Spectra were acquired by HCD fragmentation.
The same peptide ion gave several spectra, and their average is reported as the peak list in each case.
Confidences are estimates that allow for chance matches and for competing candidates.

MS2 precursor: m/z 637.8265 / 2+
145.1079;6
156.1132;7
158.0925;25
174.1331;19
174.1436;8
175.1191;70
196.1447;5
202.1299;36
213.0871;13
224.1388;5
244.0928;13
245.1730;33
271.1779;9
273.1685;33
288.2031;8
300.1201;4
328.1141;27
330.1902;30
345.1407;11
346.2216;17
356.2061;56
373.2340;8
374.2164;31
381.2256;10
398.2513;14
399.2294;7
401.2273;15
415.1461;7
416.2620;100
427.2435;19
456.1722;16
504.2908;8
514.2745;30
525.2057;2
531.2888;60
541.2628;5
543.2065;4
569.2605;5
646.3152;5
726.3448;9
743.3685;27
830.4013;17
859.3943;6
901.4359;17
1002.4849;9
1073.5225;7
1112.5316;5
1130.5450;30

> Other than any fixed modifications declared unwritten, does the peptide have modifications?
Yes, it bears an iTRAQ 4-plex tag on the N-terminus.

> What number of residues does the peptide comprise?
Peptide length = 11 residues.

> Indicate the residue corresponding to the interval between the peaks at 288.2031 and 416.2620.
The observed gap, 128.0589, agrees with the residue mass of glutamine (Q), 128.0586.

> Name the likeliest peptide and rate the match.
[+144.1021]-GATASPDDQLR
Confidence in the match: 0.99
Runners-up: none close

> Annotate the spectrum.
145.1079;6 whole tag
156.1132;7 n/a
158.0925;25 y1-NH3
174.1331;19 a1
174.1436;8 n/a
175.1191;70 y1
196.1447;5 n/a
202.1299;36 b1
213.0871;13 int PD
224.1388;5 n/a
244.0928;13 int DQ
245.1730;33 a2
271.1779;9 y2-NH3
273.1685;33 b2
288.2031;8 y2
300.1201;4 int SPD
328.1141;27 int PDD
330.1902;30 n/a
345.1407;11 n/a
346.2216;17 a3
356.2061;56 b3-H2O
373.2340;8 n/a
374.2164;31 b3
381.2256;10 n/a
398.2513;14 y3-H2O
399.2294;7 n/a
401.2273;15 n/a
415.1461;7 int SPDD
416.2620;100 y3
427.2435;19 b4-H2O
456.1722;16 int PDDQ
504.2908;8 n/a
514.2745;30 b5-H2O
525.2057;2 n/a
531.2888;60 y4
541.2628;5 n/a
543.2065;4 n/a
569.2605;5 int PDDQL
646.3152;5 y5
726.3448;9 n/a
743.3685;27 y6
830.4013;17 y7
859.3943;6 b8
901.4359;17 y8
1002.4849;9 y9
1073.5225;7 y10
1112.5316;5 n/a
1130.5450;30 n/a

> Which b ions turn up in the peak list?
b1, b2, b3 and b8.

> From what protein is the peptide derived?
Probable plastid-lipid-associated protein 4, chloroplastic (PAP4, Q9LU85), residues 88 to 98.